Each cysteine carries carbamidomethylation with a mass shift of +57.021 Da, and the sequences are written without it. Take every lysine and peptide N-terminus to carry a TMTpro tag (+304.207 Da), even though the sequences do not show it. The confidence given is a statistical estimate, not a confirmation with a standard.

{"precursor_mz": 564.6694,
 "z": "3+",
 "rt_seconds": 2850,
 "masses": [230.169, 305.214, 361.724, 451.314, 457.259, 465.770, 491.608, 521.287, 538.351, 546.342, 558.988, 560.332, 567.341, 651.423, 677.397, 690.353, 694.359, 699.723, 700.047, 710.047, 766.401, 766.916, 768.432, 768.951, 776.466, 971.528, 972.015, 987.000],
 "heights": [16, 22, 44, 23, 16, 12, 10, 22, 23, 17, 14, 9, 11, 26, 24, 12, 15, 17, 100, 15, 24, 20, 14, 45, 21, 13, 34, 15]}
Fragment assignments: 451.314 (y1); 457.259 (b6(2+)); 521.287 (b7(2+)); 538.351 (y2); 546.342 (b3); 558.988 (precursor-NH3(3+)); 651.423 (y3); 677.397 (b4); 776.466 (b5)
Proposed peptide: AAVMVHQLSK
Estimated probability: 99%
Mods: only the fixed ones | Molecular formula: C63[13C]14H132N16[15N]4O19S | Measured neutral mass: 1690.986 Da | Order taken from the database: A1-V3

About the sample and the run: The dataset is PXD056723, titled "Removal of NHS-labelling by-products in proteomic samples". Species listed for the study: Homo sapiens and Bos taurus. Experimental condition: strain: Expi293; material: cell line tryptic peptides; treatment: Tris quench. Proteins were proteolysed with trypsin. Fragmentation was carried out by HCD, with Orbitrap Ascend as the instrument.